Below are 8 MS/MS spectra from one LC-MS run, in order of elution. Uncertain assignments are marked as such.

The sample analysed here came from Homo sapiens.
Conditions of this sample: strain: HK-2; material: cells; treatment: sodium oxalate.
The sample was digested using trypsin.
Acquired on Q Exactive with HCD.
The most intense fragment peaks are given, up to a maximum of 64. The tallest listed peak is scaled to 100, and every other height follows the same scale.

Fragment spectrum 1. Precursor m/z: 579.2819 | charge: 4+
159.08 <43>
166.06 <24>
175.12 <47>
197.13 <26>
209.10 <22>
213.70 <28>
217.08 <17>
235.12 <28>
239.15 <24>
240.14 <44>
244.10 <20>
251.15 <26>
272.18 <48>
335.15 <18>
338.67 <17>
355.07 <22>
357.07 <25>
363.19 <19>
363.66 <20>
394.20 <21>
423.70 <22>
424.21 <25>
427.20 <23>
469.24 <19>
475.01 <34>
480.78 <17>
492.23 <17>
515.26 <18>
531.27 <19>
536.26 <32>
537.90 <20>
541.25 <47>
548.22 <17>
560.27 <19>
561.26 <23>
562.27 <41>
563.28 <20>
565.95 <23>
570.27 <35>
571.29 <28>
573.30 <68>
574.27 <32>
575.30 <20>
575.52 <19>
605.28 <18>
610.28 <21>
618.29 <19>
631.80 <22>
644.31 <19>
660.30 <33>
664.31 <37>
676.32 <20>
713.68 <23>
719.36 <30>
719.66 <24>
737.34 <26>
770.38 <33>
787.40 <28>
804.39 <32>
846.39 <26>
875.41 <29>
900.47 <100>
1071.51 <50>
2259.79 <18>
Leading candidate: SAEDDEKPDQKPVTNEC(+57.02)VPR
Match confidence: 0.90
Ion assignments:
159.08 <43> = b2
166.06 <24> = ?
175.12 <47> = y1
197.13 <26> = ?
209.10 <22> = ?
213.70 <28> = ?
217.08 <17> = ?
235.12 <28> = ?
239.15 <24> = ?
240.14 <44> = ?
244.10 <20> = ?
251.15 <26> = ?
272.18 <48> = y2
335.15 <18> = ?
338.67 <17> = ?
355.07 <22> = ?
357.07 <25> = ?
363.19 <19> = ?
363.66 <20> = ?
394.20 <21> = ?
423.70 <22> = ?
424.21 <25> = ?
427.20 <23> = ?
469.24 <19> = ?
475.01 <34> = ?
480.78 <17> = ?
492.23 <17> = ?
515.26 <18> = ?
531.27 <19> = y4
536.26 <32> = y9(2+)
537.90 <20> = ?
541.25 <47> = ?
548.22 <17> = ?
560.27 <19> = ?
561.26 <23> = ?
562.27 <41> = ?
563.28 <20> = ?
565.95 <23> = ?
570.27 <35> = ?
571.29 <28> = ?
573.30 <68> = ?
574.27 <32> = ?
575.30 <20> = ?
575.52 <19> = ?
605.28 <18> = ?
610.28 <21> = ?
618.29 <19> = ?
631.80 <22> = ?
644.31 <19> = ?
660.30 <33> = y5
664.31 <37> = ?
676.32 <20> = y17(3+)
713.68 <23> = ?
719.36 <30> = ?
719.66 <24> = ?
737.34 <26> = ?
770.38 <33> = y13(2+)
787.40 <28> = ?
804.39 <32> = ?
846.39 <26> = ?
875.41 <29> = y7
900.47 <100> = ?
1071.51 <50> = y9
2259.79 <18> = ?

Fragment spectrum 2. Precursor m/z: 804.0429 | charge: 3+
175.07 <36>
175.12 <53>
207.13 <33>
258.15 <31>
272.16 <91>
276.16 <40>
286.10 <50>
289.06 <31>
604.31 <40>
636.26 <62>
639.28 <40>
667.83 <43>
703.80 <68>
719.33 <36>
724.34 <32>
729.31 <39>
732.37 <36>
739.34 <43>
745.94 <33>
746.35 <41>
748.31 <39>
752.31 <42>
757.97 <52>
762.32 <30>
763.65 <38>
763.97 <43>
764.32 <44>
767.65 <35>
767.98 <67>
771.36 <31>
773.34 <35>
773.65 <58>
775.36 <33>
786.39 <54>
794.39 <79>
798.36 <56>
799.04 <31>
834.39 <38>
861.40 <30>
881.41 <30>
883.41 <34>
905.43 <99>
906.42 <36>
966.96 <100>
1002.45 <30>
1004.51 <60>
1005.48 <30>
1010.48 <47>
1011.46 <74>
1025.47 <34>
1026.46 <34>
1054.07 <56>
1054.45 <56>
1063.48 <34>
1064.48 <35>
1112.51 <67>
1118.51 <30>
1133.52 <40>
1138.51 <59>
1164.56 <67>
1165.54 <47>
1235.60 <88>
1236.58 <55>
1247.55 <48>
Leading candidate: SSESSPNHSLHNEVADDSQLEK
Match confidence: 0.99
Ion assignments:
175.07 <36> = b2
175.12 <53> = ?
207.13 <33> = ?
258.15 <31> = y2-H2O
272.16 <91> = ?
276.16 <40> = y2
286.10 <50> = b3-H2O
289.06 <31> = ?
604.31 <40> = ?
636.26 <62> = ?
639.28 <40> = b12(2+)
667.83 <43> = ?
703.80 <68> = b13(2+)
719.33 <36> = ?
724.34 <32> = ?
729.31 <39> = ?
732.37 <36> = ?
739.34 <43> = ?
745.94 <33> = ?
746.35 <41> = ?
748.31 <39> = ?
752.31 <42> = ?
757.97 <52> = ?
762.32 <30> = ?
763.65 <38> = ?
763.97 <43> = ?
764.32 <44> = ?
767.65 <35> = ?
767.98 <67> = ?
771.36 <31> = ?
773.34 <35> = ?
773.65 <58> = ?
775.36 <33> = ?
786.39 <54> = ?
794.39 <79> = ?
798.36 <56> = prec-NH3(3+)
799.04 <31> = ?
834.39 <38> = y7
861.40 <30> = y15(2+)
881.41 <30> = ?
883.41 <34> = ?
905.43 <99> = y8
906.42 <36> = ?
966.96 <100> = y17(2+)
1002.45 <30> = ?
1004.51 <60> = ?
1005.48 <30> = ?
1010.48 <47> = y18(2+)
1011.46 <74> = ?
1025.47 <34> = ?
1026.46 <34> = b10
1054.07 <56> = ?
1054.45 <56> = ?
1063.48 <34> = ?
1064.48 <35> = ?
1112.51 <67> = ?
1118.51 <30> = y20(2+)
1133.52 <40> = y10
1138.51 <59> = ?
1164.56 <67> = ?
1165.54 <47> = ?
1235.60 <88> = ?
1236.58 <55> = ?
1247.55 <48> = y11

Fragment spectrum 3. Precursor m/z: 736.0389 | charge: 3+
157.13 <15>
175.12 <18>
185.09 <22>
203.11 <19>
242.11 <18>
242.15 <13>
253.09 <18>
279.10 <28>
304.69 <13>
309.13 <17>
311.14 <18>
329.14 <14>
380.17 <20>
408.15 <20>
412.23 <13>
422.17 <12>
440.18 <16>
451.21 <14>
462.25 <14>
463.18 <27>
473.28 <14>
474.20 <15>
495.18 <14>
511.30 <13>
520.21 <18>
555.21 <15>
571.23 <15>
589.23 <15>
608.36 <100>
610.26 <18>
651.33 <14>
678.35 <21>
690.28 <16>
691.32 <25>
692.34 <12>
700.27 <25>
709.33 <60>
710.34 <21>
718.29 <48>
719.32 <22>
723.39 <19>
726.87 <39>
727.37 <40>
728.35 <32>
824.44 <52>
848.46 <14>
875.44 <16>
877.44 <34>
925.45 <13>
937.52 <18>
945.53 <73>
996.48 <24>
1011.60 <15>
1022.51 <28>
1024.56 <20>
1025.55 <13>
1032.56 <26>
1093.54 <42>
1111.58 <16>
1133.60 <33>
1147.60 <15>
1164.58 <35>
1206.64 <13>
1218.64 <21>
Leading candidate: TENQHVPTTSSSLTDPHAGVK
Match confidence: 0.90
Ion assignments:
157.13 <15> = ?
175.12 <18> = ?
185.09 <22> = ?
203.11 <19> = a2
242.11 <18> = ?
242.15 <13> = ?
253.09 <18> = ?
279.10 <28> = ?
304.69 <13> = y6(2+)
309.13 <17> = ?
311.14 <18> = ?
329.14 <14> = ?
380.17 <20> = ?
408.15 <20> = ?
412.23 <13> = ?
422.17 <12> = ?
440.18 <16> = ?
451.21 <14> = ?
462.25 <14> = ?
463.18 <27> = ?
473.28 <14> = ?
474.20 <15> = ?
495.18 <14> = ?
511.30 <13> = y5
520.21 <18> = ?
555.21 <15> = ?
571.23 <15> = ?
589.23 <15> = ?
608.36 <100> = y6
610.26 <18> = b5
651.33 <14> = ?
678.35 <21> = ?
690.28 <16> = ?
691.32 <25> = b6-H2O
692.34 <12> = y14-NH3(2+)
700.27 <25> = ?
709.33 <60> = b6
710.34 <21> = ?
718.29 <48> = ?
719.32 <22> = ?
723.39 <19> = y7
726.87 <39> = ?
727.37 <40> = ?
728.35 <32> = ?
824.44 <52> = y8
848.46 <14> = ?
875.44 <16> = ?
877.44 <34> = ?
925.45 <13> = ?
937.52 <18> = y9
945.53 <73> = ?
996.48 <24> = ?
1011.60 <15> = ?
1022.51 <28> = ?
1024.56 <20> = y10
1025.55 <13> = ?
1032.56 <26> = ?
1093.54 <42> = ?
1111.58 <16> = y11
1133.60 <33> = ?
1147.60 <15> = ?
1164.58 <35> = ?
1206.64 <13> = ?
1218.64 <21> = ?

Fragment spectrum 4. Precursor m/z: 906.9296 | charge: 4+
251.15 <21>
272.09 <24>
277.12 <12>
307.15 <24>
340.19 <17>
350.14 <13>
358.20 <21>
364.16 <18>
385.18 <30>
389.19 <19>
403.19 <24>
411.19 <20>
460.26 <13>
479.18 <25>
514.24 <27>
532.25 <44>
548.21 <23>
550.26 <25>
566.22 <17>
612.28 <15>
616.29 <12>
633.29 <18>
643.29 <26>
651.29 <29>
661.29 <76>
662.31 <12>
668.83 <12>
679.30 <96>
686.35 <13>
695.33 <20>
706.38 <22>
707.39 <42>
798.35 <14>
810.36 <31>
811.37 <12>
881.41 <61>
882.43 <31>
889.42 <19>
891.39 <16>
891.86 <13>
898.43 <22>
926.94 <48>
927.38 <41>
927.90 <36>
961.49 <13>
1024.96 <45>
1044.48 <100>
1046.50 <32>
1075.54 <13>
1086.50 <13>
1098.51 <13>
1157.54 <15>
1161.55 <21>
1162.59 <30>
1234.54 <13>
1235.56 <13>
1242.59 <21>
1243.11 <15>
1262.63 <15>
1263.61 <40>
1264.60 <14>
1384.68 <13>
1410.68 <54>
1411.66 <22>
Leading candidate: IHC(+57.02)PAHC(+57.02)KDEPSYWAPVFGTNIYADTSSIC(+57.02)K
Match confidence: 0.90
Ion assignments:
251.15 <21> = b2
272.09 <24> = ?
277.12 <12> = ?
307.15 <24> = y2
340.19 <17> = ?
350.14 <13> = internal-YAD
358.20 <21> = ?
364.16 <18> = ?
385.18 <30> = ?
389.19 <19> = ?
403.19 <24> = ?
411.19 <20> = b3
460.26 <13> = ?
479.18 <25> = ?
514.24 <27> = y9-NH3(2+)
532.25 <44> = ?
548.21 <23> = ?
550.26 <25> = ?
566.22 <17> = ?
612.28 <15> = ?
616.29 <12> = ?
633.29 <18> = ?
643.29 <26> = ?
651.29 <29> = ?
661.29 <76> = ?
662.31 <12> = ?
668.83 <12> = ?
679.30 <96> = ?
686.35 <13> = ?
695.33 <20> = y6
706.38 <22> = ?
707.39 <42> = ?
798.35 <14> = b13(2+)
810.36 <31> = y7
811.37 <12> = ?
881.41 <61> = y8
882.43 <31> = ?
889.42 <19> = ?
891.39 <16> = b14(2+)
891.86 <13> = ?
898.43 <22> = ?
926.94 <48> = ?
927.38 <41> = ?
927.90 <36> = ?
961.49 <13> = ?
1024.96 <45> = b17(2+)
1044.48 <100> = y9
1046.50 <32> = ?
1075.54 <13> = ?
1086.50 <13> = ?
1098.51 <13> = b18(2+)
1157.54 <15> = y10
1161.55 <21> = ?
1162.59 <30> = ?
1234.54 <13> = b21(2+)
1235.56 <13> = ?
1242.59 <21> = ?
1243.11 <15> = ?
1262.63 <15> = ?
1263.61 <40> = ?
1264.60 <14> = ?
1384.68 <13> = ?
1410.68 <54> = ?
1411.66 <22> = y13-H2O

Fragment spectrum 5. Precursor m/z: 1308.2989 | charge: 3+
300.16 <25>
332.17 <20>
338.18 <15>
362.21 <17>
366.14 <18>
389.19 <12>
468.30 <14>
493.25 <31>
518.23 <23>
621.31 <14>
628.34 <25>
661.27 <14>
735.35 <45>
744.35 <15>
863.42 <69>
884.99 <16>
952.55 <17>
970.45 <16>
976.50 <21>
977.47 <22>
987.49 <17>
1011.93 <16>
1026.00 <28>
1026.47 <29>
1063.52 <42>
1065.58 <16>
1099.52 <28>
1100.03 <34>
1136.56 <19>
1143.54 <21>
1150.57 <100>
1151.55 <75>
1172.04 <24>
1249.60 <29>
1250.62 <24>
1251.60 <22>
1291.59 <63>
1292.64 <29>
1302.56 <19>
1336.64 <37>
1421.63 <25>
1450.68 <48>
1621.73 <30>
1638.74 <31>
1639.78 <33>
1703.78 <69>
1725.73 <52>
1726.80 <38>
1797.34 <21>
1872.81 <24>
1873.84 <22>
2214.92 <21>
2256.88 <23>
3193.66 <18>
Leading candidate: SMIGEPTNFVHTAHVGSGDLFSGMNSVSSIQNQMQSK
Match confidence: 0.99
Ion assignments:
300.16 <25> = internal-IGE
332.17 <20> = b3
338.18 <15> = internal-VHT
362.21 <17> = y3
366.14 <18> = ?
389.19 <12> = b4
468.30 <14> = ?
493.25 <31> = y4
518.23 <23> = b5
621.31 <14> = y5
628.34 <25> = ?
661.27 <14> = ?
735.35 <45> = y6
744.35 <15> = ?
863.42 <69> = y7
884.99 <16> = ?
952.55 <17> = ?
970.45 <16> = ?
976.50 <21> = y8
977.47 <22> = ?
987.49 <17> = ?
1011.93 <16> = ?
1026.00 <28> = b20(2+)
1026.47 <29> = ?
1063.52 <42> = y9
1065.58 <16> = ?
1099.52 <28> = b21(2+)
1100.03 <34> = ?
1136.56 <19> = ?
1143.54 <21> = ?
1150.57 <100> = y10
1151.55 <75> = y22(2+)
1172.04 <24> = ?
1249.60 <29> = y11
1250.62 <24> = ?
1251.60 <22> = ?
1291.59 <63> = ?
1292.64 <29> = ?
1302.56 <19> = ?
1336.64 <37> = y12
1421.63 <25> = b28-H2O(2+)
1450.68 <48> = y13
1621.73 <30> = y15-NH3
1638.74 <31> = y15
1639.78 <33> = ?
1703.78 <69> = ?
1725.73 <52> = ?
1726.80 <38> = ?
1797.34 <21> = ?
1872.81 <24> = ?
1873.84 <22> = ?
2214.92 <21> = ?
2256.88 <23> = ?
3193.66 <18> = ?

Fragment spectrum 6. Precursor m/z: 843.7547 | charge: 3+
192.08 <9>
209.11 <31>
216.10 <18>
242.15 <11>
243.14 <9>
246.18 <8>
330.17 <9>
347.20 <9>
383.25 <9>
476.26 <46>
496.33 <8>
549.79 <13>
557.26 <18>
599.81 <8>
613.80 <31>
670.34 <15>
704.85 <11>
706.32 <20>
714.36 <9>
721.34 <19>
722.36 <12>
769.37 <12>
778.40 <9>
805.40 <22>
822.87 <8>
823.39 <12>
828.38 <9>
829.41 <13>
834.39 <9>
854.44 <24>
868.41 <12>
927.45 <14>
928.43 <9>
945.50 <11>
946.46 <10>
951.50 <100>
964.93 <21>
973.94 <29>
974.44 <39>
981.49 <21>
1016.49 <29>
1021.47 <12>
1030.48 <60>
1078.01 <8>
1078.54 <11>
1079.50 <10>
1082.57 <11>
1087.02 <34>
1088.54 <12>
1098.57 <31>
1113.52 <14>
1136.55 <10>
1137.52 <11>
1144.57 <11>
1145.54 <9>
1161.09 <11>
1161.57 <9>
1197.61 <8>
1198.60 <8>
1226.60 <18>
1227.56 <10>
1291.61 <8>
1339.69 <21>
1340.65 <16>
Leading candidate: AHSTLQDEAESFMHVQLEVMVK
Match confidence: 0.60
Ion assignments:
192.08 <9> = ?
209.11 <31> = b2
216.10 <18> = ?
242.15 <11> = ?
243.14 <9> = ?
246.18 <8> = y2
330.17 <9> = ?
347.20 <9> = ?
383.25 <9> = ?
476.26 <46> = ?
496.33 <8> = ?
549.79 <13> = ?
557.26 <18> = ?
599.81 <8> = ?
613.80 <31> = ?
670.34 <15> = ?
704.85 <11> = ?
706.32 <20> = ?
714.36 <9> = ?
721.34 <19> = ?
722.36 <12> = ?
769.37 <12> = ?
778.40 <9> = ?
805.40 <22> = ?
822.87 <8> = ?
823.39 <12> = ?
828.38 <9> = ?
829.41 <13> = ?
834.39 <9> = ?
854.44 <24> = ?
868.41 <12> = ?
927.45 <14> = ?
928.43 <9> = ?
945.50 <11> = ?
946.46 <10> = y16(2+)
951.50 <100> = ?
964.93 <21> = ?
973.94 <29> = ?
974.44 <39> = ?
981.49 <21> = ?
1016.49 <29> = ?
1021.47 <12> = ?
1030.48 <60> = ?
1078.01 <8> = ?
1078.54 <11> = ?
1079.50 <10> = ?
1082.57 <11> = ?
1087.02 <34> = ?
1088.54 <12> = ?
1098.57 <31> = ?
1113.52 <14> = ?
1136.55 <10> = ?
1137.52 <11> = ?
1144.57 <11> = ?
1145.54 <9> = ?
1161.09 <11> = ?
1161.57 <9> = ?
1197.61 <8> = ?
1198.60 <8> = ?
1226.60 <18> = ?
1227.56 <10> = ?
1291.61 <8> = ?
1339.69 <21> = ?
1340.65 <16> = ?

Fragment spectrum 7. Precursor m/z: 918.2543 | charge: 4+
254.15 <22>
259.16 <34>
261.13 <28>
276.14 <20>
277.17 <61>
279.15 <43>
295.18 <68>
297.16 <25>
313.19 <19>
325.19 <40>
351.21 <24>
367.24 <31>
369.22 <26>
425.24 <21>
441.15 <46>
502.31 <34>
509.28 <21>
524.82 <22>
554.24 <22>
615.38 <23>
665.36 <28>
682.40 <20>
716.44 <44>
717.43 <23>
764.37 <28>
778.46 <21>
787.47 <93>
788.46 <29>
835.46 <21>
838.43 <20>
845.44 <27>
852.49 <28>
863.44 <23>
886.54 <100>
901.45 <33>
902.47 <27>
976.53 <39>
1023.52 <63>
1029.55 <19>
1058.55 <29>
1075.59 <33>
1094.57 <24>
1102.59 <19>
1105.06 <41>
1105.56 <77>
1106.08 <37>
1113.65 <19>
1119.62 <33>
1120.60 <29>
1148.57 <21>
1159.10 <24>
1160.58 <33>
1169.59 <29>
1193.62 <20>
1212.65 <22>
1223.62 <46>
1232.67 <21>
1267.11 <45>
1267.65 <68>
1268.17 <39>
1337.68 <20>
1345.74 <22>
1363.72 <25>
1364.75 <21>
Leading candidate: QLGNLGVLGITAPVQYGGSGLGYLEHVLVMEEISR
Match confidence: 0.90
Ion assignments:
254.15 <22> = ?
259.16 <34> = ?
261.13 <28> = ?
276.14 <20> = ?
277.17 <61> = ?
279.15 <43> = ?
295.18 <68> = ?
297.16 <25> = ?
313.19 <19> = ?
325.19 <40> = internal-PVQ
351.21 <24> = ?
367.24 <31> = ?
369.22 <26> = internal-TAPV
425.24 <21> = ?
441.15 <46> = ?
502.31 <34> = ?
509.28 <21> = b5-NH3
524.82 <22> = ?
554.24 <22> = ?
615.38 <23> = ?
665.36 <28> = b7-NH3
682.40 <20> = b7
716.44 <44> = ?
717.43 <23> = ?
764.37 <28> = y6
778.46 <21> = b8-NH3
787.47 <93> = ?
788.46 <29> = ?
835.46 <21> = b9-NH3
838.43 <20> = ?
845.44 <27> = y7-H2O
852.49 <28> = b9
863.44 <23> = y7
886.54 <100> = ?
901.45 <33> = ?
902.47 <27> = y25(3+)
976.53 <39> = y8
1023.52 <63> = y19(2+)
1029.55 <19> = ?
1058.55 <29> = y9-NH3
1075.59 <33> = y9
1094.57 <24> = ?
1102.59 <19> = ?
1105.06 <41> = y20(2+)
1105.56 <77> = y20(2+) M+1
1106.08 <37> = ?
1113.65 <19> = ?
1119.62 <33> = ?
1120.60 <29> = ?
1148.57 <21> = ?
1159.10 <24> = ?
1160.58 <33> = y21-NH3(2+)
1169.59 <29> = ?
1193.62 <20> = ?
1212.65 <22> = y10
1223.62 <46> = ?
1232.67 <21> = ?
1267.11 <45> = ?
1267.65 <68> = ?
1268.17 <39> = ?
1337.68 <20> = ?
1345.74 <22> = ?
1363.72 <25> = ?
1364.75 <21> = ?

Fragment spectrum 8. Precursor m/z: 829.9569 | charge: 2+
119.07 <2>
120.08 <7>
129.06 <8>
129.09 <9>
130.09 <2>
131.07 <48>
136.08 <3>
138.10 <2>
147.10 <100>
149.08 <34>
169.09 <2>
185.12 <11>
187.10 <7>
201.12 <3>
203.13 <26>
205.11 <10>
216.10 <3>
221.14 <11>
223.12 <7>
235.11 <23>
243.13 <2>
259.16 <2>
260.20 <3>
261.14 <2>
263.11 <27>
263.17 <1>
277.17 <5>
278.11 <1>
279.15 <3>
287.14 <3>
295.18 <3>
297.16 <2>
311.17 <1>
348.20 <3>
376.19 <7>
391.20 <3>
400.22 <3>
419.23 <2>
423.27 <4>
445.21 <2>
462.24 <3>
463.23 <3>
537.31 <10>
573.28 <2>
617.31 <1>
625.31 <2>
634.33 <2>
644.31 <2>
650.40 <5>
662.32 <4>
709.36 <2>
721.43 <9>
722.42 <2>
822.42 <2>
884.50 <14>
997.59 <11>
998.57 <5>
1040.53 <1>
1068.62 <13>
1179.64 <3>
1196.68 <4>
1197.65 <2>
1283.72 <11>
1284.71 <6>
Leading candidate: RSLEELRALESEAR
Match confidence: 0.90
Ion assignments:
119.07 <2> = ?
120.08 <7> = ?
129.06 <8> = ?
129.09 <9> = ?
130.09 <2> = ?
131.07 <48> = ?
136.08 <3> = ?
138.10 <2> = ?
147.10 <100> = ?
149.08 <34> = ?
169.09 <2> = ?
185.12 <11> = ?
187.10 <7> = ?
201.12 <3> = ?
203.13 <26> = ?
205.11 <10> = ?
216.10 <3> = ?
221.14 <11> = ?
223.12 <7> = ?
235.11 <23> = ?
243.13 <2> = ?
259.16 <2> = ?
260.20 <3> = ?
261.14 <2> = ?
263.11 <27> = ?
263.17 <1> = ?
277.17 <5> = ?
278.11 <1> = ?
279.15 <3> = ?
287.14 <3> = ?
295.18 <3> = ?
297.16 <2> = ?
311.17 <1> = ?
348.20 <3> = ?
376.19 <7> = ?
391.20 <3> = ?
400.22 <3> = ?
419.23 <2> = ?
423.27 <4> = ?
445.21 <2> = y4-NH3
462.24 <3> = ?
463.23 <3> = ?
537.31 <10> = ?
573.28 <2> = ?
617.31 <1> = ?
625.31 <2> = ?
634.33 <2> = b11-NH3(2+)
644.31 <2> = ?
650.40 <5> = ?
662.32 <4> = ?
709.36 <2> = ?
721.43 <9> = ?
722.42 <2> = ?
822.42 <2> = ?
884.50 <14> = b7
997.59 <11> = ?
998.57 <5> = ?
1040.53 <1> = ?
1068.62 <13> = b9
1179.64 <3> = b10-H2O
1196.68 <4> = ?
1197.65 <2> = b10
1283.72 <11> = ?
1284.71 <6> = b11